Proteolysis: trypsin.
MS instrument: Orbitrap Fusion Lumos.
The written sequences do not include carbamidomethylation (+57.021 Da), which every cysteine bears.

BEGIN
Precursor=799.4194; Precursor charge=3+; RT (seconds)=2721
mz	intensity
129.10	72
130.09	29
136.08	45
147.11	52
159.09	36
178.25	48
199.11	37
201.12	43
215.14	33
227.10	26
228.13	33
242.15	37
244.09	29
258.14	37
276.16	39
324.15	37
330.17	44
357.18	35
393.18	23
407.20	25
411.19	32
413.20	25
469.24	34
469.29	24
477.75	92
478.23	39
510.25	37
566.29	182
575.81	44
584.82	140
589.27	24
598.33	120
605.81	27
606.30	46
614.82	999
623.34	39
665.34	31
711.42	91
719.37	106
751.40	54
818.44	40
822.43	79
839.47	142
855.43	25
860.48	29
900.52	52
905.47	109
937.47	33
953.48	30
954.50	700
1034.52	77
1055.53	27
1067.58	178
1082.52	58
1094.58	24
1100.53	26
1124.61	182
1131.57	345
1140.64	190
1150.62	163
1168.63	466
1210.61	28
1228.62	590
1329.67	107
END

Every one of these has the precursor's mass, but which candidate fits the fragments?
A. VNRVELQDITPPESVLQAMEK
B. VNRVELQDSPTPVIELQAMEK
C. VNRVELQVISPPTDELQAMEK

A fits best. Count of matched b and y ions: 24 for A, 12 for B and 10 for C.

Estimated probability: 0.99
Peak annotations:
- y1, 147.11
- y2, 276.16
- y3, 407.20
- y4, 478.23
- y5, 606.30
- y6, 719.37
- y7, 818.44
- y8, 905.47
- y9, 1034.52
- y10, 1131.57
- y10²⁺, 566.29
- y11, 1228.62
- y11²⁺, 614.82
- y12, 1329.67
- y12²⁺, 665.34
- b4, 469.29
- b5, 598.33
- b6, 711.42
- b7, 839.47
- b8, 954.50
- b8²⁺, 477.75
- b9, 1067.58
- b10, 1168.63
- b10²⁺, 584.82
- y1-H2O, 129.10
- y1-NH3, 130.09
- y2-H2O, 258.14
- y5-NH3, 589.27
- y11-H2O, 1210.61
- y11-H2O²⁺, 605.81
- b8-NH3, 937.47
- b8-NH3²⁺, 469.24
- b10-H2O, 1150.62
- b10-H2O²⁺, 575.81
- a10, 1140.64
- internal-TP, 199.11
- internal-IT, 215.14
- internal-PE, 227.10
- internal-LQ, 242.15
- internal-QD, 244.09
- internal-PPE, 324.15
- internal-DIT, 330.17
- internal-LQD, 357.18
- internal-PPES, 411.19
- internal-PESV, 413.20
- internal-PPESV, 510.25
- internal-PPESVL, 623.34